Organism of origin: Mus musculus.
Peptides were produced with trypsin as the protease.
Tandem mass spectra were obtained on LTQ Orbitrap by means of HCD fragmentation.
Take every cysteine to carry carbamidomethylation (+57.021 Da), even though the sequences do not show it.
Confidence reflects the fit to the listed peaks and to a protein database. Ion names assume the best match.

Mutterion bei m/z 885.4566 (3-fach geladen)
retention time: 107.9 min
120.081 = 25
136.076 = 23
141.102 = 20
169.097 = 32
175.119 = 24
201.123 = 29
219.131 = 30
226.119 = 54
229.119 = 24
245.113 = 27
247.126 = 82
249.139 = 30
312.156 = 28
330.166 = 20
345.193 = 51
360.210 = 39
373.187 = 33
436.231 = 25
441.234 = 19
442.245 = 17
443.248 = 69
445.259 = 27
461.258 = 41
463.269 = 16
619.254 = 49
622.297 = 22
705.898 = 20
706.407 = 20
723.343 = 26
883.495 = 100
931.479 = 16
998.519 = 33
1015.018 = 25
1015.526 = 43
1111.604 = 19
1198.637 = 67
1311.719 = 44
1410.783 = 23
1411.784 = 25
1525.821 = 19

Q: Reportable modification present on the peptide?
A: Yes, as follows: a deuterated dimethyl label on the N-terminus and a deuterated dimethyl label on K17.

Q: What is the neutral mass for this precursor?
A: Evaluating 3 × (m/z − 1.00728) gives 2653.348 Da.

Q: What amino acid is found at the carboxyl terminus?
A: Arginine (R).

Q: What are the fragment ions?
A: 175.119: y1 +R | 436.231: y3 +NF | 622.297: y5 +GE | 723.343: y6 +T | 883.495: y7 +K[Dimethyl:2H(4)] | 1111.604: y9 +ID | 1198.637: y10 +S | 1311.719: y11 +I | 1410.783: y12 +V | 705.898: y12++ | 1525.821: y13 +D | 1015.018: y18++ | 249.139: b2 +[Dimethyl:2H(4)]-TD | 463.269: b4 +IT | 998.519: b9 | 445.259: b4-H2O | 141.102: PA-CO internal | 169.097: PA internal | 201.123: IS internal | 226.119: PAG internal | 229.119: DI internal | 312.156: DIT-H2O internal | 330.166: DIT internal | 373.187: PAGF internal | 619.254: PAGFMD internal | 120.081: F immonium | 136.076: Y immonium | 1015.526: y18++ 13C | 1411.784: y12 13C

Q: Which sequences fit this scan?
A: {"[Dimethyl:2H(4)]-TDITYPAGFMDVISIDK[Dimethyl:2H(4)]TGENFR": 0.90}